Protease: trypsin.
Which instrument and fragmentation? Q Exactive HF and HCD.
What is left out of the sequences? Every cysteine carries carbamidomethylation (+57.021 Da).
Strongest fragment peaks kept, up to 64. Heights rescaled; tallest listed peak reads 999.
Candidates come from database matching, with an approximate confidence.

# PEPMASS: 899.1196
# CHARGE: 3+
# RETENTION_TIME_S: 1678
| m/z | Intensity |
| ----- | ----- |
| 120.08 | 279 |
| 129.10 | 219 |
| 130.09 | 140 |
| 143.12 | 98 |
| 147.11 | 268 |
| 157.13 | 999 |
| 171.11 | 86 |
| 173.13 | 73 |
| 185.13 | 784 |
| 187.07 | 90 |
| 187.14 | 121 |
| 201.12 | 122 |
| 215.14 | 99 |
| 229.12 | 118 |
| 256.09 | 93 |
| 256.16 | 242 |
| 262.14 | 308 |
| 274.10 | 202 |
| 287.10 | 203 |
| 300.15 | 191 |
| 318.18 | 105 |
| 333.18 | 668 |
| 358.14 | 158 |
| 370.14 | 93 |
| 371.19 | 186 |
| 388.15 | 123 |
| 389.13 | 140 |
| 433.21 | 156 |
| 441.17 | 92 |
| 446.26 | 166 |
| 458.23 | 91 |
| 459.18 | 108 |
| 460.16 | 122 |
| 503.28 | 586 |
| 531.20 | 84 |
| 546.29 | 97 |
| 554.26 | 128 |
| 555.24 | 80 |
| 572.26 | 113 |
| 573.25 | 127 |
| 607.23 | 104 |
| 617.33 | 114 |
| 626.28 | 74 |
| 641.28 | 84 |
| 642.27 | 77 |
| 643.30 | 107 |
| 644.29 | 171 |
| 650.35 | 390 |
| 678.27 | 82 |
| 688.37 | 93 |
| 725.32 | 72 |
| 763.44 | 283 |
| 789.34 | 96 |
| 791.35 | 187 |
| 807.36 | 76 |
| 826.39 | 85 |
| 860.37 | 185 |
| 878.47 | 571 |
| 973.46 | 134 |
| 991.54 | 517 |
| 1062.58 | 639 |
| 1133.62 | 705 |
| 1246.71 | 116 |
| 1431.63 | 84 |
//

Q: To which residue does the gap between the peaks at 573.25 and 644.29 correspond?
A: The peaks are 71.04 apart, matching alanine (A) with residue mass 71.04.

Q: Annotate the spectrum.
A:
- imm F, 120.08
- y1-H2O, 129.10
- y1-NH3, 130.09
- int. GI-CO, 143.12
- y1, 147.11
- a2, 157.13
- int. GI, 171.11
- int. SI-CO, 173.13
- b2, 185.13
- int. AD, 187.07
- int. TL-CO, 187.14
- int. SI, 201.12
- int. TL, 215.14
- int. ID, 229.12
- int. ADS-H2O, 256.09
- b3, 256.16
- y2, 262.14
- int. ADS, 274.10
- int. GGGD, 287.10
- int. IAD, 300.15
- int. LFG, 318.18
- y3, 333.18
- b4, 371.19
- int. ADSD, 389.13
- int. DLFG, 433.21
- y4, 446.26
- b5, 458.23
- y5, 503.28
- b6-H2O, 555.24
- b6, 573.25
- b7-H2O, 626.28
- b7, 644.29
- y6, 650.35
- y7, 763.44
- b8, 791.35
- b9-H2O, 860.37
- y8, 878.47
- b10-H2O, 973.46
- y9, 991.54
- y10, 1062.58
- y11, 1133.62
- y12, 1246.71
- b16-H2O, 1431.63

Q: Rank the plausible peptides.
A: AIADSDAFSIAGGGDTLAAIDLFGIADK
Certainty: near certain

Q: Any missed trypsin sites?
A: No missed sites.

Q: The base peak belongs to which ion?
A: The peak at m/z 157.13 belongs to a2, i.e. the first 2 residues (AI), charge 1+, minus CO.